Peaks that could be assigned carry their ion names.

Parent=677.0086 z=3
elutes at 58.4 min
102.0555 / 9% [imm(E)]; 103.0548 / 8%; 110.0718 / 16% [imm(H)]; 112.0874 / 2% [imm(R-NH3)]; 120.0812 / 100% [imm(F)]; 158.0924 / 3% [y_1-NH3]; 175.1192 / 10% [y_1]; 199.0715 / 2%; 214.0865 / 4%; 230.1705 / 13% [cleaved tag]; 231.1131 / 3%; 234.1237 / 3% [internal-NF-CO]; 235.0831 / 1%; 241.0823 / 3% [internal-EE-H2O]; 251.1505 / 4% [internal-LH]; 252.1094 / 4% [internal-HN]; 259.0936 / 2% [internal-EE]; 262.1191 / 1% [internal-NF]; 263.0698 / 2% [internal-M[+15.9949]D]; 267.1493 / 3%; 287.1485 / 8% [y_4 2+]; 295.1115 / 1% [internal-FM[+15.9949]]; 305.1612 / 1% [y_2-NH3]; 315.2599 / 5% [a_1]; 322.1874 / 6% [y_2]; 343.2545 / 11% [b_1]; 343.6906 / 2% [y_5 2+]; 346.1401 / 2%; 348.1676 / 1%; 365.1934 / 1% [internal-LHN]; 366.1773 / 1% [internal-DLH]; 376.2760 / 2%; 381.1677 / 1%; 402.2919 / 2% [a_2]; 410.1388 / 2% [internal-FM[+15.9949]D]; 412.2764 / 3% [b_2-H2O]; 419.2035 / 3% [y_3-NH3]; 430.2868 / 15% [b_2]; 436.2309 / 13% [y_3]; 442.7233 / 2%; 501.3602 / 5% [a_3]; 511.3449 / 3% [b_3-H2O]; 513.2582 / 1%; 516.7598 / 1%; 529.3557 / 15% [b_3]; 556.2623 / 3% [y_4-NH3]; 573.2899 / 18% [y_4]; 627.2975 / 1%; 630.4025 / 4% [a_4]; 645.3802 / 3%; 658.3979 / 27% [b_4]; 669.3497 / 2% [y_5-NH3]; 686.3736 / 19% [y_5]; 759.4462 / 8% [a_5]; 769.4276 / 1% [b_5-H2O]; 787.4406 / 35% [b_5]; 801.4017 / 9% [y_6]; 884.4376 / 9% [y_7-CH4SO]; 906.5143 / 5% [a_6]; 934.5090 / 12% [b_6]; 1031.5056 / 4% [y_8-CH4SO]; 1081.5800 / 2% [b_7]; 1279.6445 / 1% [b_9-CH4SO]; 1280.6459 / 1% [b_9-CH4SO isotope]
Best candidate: [+229.1629]-LSVEEFFM[+15.9949]DLHNFR
Probability correct: 99%
Runners-up: none found
Theoretical neutral mass: 2027.9978 Da
Species: Mus musculus
Measured neutral mass: 2028.004 Da
Order not fixed by the main ion series: none

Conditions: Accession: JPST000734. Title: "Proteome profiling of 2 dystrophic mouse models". Material from Mus musculus was analysed. Conditions of this sample: strain: C57BL/6 background; material: tibialis anterior muscle; health: mixed: healthy and Duchenne muscular dystrophy models; time: 16 weeks of age; multiplexed genotypes: wild type, mdx, mdx52 (3 mice each); fraction: IEF fraction 59. enzyme=trypsin. The measurements used Q Exactive as the mass spectrometer and HCD for fragmentation.